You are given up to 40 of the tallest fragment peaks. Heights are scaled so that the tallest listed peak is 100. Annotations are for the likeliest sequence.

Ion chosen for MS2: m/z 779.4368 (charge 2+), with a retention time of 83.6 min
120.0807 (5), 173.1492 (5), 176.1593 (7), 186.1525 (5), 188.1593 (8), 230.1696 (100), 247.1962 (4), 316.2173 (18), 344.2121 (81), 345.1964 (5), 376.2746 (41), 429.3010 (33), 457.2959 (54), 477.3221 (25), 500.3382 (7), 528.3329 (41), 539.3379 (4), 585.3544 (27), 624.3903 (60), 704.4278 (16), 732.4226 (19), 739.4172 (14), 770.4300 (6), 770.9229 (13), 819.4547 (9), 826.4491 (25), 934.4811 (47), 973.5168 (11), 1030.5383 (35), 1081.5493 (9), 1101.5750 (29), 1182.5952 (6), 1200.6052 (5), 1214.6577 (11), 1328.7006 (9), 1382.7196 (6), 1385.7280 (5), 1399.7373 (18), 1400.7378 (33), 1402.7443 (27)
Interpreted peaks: 376.2746: y1, 477.3221: y2, 624.3903: y3, 739.4172: y4, 826.4491: y5, 973.5168: y6, 1030.5383: y7, 1101.5750: y8, 1214.6577: y9, 344.2121: b1, 457.2959: b2, 528.3329: b3, 585.3544: b4, 732.4226: b5, 819.4547: b6, 934.4811: b7, 1081.5493: b8, 1182.5952: b9, 316.2173: a1, 429.3010: a2, 500.3382: a3, 704.4278: a5, 770.4300: precursor-H2O(2+), 770.9229: precursor-NH3(2+), 120.0807: immonium F, 230.1696: tag ion
Best hit: [TMT6plex]-NLAGFSDFTK[TMT6plex], 99%
PTMs: a TMT 6/10/11-plex tag on the N-terminus and a TMT 6/10/11-plex tag on K10; Monoisotopic mass: 1556.8604 Da; Error: -0.9 ppm; Bond coverage: 9 of 9; From protein: Factor of interpulse interval (fipi, Q9VR25); Residues: 400-409; Neutral mass: 1556.859 Da

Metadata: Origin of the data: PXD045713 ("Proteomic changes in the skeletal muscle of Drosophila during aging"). Taxonomy: Drosophila melanogaster. The sample: run type: fraction series; strain: w1118; material: thorax (skeletal muscle), male; mixed conditions: age 1 week and 8 weeks; fraction: 3. The digesting enzyme was trypsin. Instrument and fragmentation method: Orbitrap Fusion, HCD.